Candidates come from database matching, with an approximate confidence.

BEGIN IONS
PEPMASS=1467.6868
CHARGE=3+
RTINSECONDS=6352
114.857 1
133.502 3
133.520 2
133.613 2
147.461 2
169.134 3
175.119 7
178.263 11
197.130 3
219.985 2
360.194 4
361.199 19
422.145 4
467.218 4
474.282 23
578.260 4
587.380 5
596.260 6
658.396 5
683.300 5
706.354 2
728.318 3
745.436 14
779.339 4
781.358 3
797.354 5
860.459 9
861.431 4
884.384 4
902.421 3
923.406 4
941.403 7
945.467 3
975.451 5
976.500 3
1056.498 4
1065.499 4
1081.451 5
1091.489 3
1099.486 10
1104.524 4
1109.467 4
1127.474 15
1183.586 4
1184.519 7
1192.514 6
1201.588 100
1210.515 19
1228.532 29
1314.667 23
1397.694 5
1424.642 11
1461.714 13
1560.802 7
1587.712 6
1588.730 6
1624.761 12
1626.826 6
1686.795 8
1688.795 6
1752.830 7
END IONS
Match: ETVHESNSGWTPVYVTDNLATM(ox)SIQYM(ox)LPEDDSAIIWR
Probability: 99%
Other candidates: n/a
Molecular formula: C193H290N48O66S2; Calculated mass: 4400.0253 Da; Mass error: +3.0 ppm; Bond coverage: 24 of 37; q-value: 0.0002; Measured neutral mass: 4400.039 Da
Ions assigned: 169.134 [int(PV-CO)] | 175.119 [y1] | 197.130 [int(PV)] | 360.194 [int(PVY)] | 361.199 [y2] | 467.218 [b4] | 474.282 [y3] | 578.260 [b5-H2O] | 596.260 [b5] | 658.396 [y5] | 683.300 [b6] | 745.436 [y6] | 779.339 [b7-H2O] | 797.354 [b7] | 860.459 [y7] | 884.384 [b8] | 941.403 [b9] | 1056.498 [b19-H2O++] | 1065.499 [b19++] | 1099.486 [a10] | 1104.524 [y9] | 1109.467 [b10-H2O] | 1127.474 [b10] | 1183.586 [y10-H2O] | 1201.588 [y10] | 1210.515 [b11-H2O] | 1228.532 [b11] | 1314.667 [y11] | 1424.642 [b13] | 1461.714 [y12] | 1587.712 [b14] | 1624.761 [y13] | 1686.795 [b15] | 1752.830 [y14]

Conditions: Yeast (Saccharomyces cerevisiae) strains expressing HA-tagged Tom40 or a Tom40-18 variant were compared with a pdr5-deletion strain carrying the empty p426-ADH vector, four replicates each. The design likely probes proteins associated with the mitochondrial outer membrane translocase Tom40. Experimental condition: organism: Saccharomyces cerevisiae. Protease: trypsin. How were the ions fragmented? By HCD.